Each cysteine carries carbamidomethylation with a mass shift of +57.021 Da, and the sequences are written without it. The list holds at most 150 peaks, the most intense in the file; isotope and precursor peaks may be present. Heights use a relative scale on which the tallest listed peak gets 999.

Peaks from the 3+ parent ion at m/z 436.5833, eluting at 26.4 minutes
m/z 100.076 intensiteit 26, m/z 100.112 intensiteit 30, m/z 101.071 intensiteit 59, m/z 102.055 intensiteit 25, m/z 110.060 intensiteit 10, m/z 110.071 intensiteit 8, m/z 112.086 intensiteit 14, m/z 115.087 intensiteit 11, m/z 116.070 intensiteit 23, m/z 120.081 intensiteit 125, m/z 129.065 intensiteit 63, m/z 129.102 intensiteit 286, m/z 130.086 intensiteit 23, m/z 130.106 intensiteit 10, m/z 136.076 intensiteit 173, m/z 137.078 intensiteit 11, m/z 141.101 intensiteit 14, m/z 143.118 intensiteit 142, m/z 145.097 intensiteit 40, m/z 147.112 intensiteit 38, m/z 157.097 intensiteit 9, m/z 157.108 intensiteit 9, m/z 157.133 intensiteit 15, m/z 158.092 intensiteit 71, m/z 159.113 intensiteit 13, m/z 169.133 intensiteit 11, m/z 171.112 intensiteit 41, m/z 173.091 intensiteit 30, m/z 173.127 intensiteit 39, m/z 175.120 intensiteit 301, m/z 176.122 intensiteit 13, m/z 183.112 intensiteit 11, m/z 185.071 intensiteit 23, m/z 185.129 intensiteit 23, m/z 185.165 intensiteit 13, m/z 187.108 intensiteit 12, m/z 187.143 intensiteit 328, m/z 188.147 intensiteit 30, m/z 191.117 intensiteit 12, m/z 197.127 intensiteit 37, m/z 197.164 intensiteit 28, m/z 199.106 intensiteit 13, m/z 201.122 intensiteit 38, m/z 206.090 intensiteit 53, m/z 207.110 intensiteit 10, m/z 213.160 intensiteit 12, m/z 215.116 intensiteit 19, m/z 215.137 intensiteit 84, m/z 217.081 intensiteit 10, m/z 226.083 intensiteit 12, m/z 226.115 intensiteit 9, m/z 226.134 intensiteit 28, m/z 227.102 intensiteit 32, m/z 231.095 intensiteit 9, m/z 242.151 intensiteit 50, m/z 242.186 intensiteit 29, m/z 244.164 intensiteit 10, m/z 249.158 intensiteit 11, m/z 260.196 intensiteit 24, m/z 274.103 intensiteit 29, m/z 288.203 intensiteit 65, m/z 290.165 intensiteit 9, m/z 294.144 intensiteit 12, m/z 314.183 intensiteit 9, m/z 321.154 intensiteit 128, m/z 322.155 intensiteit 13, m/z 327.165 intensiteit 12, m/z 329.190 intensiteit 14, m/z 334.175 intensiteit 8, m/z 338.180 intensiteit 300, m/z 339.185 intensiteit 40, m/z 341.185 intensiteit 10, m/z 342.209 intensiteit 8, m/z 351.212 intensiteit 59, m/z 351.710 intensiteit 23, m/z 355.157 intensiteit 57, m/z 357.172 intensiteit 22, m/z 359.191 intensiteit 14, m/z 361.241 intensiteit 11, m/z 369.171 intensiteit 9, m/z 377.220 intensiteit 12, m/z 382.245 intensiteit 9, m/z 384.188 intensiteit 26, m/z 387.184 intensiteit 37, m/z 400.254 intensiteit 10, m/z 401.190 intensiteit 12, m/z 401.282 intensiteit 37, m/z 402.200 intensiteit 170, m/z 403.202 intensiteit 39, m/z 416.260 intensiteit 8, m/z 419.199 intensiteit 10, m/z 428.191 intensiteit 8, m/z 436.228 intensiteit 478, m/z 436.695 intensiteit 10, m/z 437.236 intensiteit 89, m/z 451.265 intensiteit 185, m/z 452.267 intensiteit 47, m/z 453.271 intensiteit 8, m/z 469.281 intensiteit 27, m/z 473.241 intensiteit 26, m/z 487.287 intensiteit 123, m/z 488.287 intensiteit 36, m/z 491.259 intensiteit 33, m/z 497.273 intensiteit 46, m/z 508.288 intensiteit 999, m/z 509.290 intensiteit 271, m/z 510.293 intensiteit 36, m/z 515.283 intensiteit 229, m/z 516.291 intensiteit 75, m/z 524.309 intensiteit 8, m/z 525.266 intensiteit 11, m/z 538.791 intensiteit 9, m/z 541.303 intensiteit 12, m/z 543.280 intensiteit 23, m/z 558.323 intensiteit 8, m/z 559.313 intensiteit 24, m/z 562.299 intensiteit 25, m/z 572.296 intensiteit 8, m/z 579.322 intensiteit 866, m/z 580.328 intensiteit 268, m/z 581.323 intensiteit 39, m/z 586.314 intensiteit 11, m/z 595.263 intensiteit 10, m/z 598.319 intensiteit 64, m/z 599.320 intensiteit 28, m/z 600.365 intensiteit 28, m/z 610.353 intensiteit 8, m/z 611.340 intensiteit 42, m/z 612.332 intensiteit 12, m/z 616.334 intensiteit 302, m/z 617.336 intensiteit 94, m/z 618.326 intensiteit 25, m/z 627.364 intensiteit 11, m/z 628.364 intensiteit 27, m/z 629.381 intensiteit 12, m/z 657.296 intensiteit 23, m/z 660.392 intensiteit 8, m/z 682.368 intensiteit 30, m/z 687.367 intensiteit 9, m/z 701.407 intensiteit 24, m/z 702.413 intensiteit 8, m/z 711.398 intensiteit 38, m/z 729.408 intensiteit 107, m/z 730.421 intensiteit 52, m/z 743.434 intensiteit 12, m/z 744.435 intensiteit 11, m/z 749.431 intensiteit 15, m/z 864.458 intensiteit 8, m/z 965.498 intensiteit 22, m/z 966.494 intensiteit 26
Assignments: y1 +R = 175.120 | y2 +Y = 338.180 | y3 +L = 451.265 | y3++ = 226.134 | y4 +G = 508.288 | y5 +A = 579.322 | y5++ = 290.165 | y7 +GI = 749.431 | y8 +D = 864.458 | y9 +T = 965.498 | b2 +TL = 215.137 | b5 +KTD = 559.313 | b6 +G = 616.334 | b7 +I = 729.408 | y1-H2O = 157.108 | y1-NH3 = 158.092 | y2-NH3 = 321.154 | y4-NH3 = 491.259 | y5-NH3 = 562.299 | y10-NH3++ = 538.791 | b2-H2O = 197.127 | b5-H2O = 541.303 | b6-H2O = 598.319 | b7-H2O = 711.398 | a2 = 187.143 | internal AG-CO = 101.071 | internal AG = 129.065 | internal GI-CO = 143.118 | internal IA-CO = 157.133 | internal GI = 171.112 | internal IA = 185.129 | internal TD = 217.081 | internal GIA = 242.151 | internal LK = 242.186 | internal TDG = 274.103 | internal GLY = 334.175 | internal DGIA = 357.172 | internal TDGI = 387.184 | internal KTDG = 402.200 | immonium R-NH3 = 112.086 | immonium Y = 136.076 | immonium Y 13C = 137.078 | y1 13C = 176.122 | a2 13C = 188.147 | y2-NH3 13C = 322.155 | y2 13C = 339.185 | internal KTDG 13C = 403.202 | y3 13C = 452.267 | y3 13C2 = 453.271 | y4 13C = 509.290 | y4 13C2 = 510.293 | y5 13C = 580.328 | b6-H2O 13C = 599.320 | b6 13C = 617.336 | y9 13C = 966.494
Peptide matches:
  TLKTDGIAGLYR, 99%
Cleavages seen: 10 of 11
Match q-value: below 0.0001
Organism: Arabidopsis thaliana
Residues whose order the peaks leave open: T1-L2

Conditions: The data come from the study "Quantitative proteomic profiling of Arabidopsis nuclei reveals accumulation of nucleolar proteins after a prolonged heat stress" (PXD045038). Sample organism: Arabidopsis thaliana. Sample conditions: strain: Col-0; material: seedling nuclei; time: 15-day-old seedlings; medium: MS medium with 1% sucrose; extract: nuclear protein extract. Digestion of the proteins employed trypsin. Source instrument: Q Exactive Plus.